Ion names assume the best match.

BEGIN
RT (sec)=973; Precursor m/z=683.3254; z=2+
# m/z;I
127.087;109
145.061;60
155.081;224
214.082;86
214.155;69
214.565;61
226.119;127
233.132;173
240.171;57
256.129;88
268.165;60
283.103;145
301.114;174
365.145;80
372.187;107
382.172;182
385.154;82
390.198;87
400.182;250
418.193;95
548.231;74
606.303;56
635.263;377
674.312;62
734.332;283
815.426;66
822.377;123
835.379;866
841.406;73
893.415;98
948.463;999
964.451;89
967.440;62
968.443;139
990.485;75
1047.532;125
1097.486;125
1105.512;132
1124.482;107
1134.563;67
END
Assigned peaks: y4 = 548.231 | y5 = 635.263 | y6 = 734.332 | y7 = 835.379 | y8 = 948.463 | y9 = 1047.532 | y10 = 1134.563 | b2 = 145.061 | b5 = 418.193 | b3-H2O = 214.082 | b4-H2O = 301.114 | b5-H2O = 400.182 | a5 = 390.198
Putative peptide: GSSSVITVSREED
How sure: 99%
Modifications: none | Monoisotopic mass: 1364.6420 Da | Bonds covered: 8 of 12 | Measured neutral mass: 1364.636 Da

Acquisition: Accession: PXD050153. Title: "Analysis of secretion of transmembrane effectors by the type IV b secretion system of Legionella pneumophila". Organism of origin: Legionella pneumophila. The proteins were cleaved with trypsin. Fragment spectra were generated by HCD and measured on Q Exactive.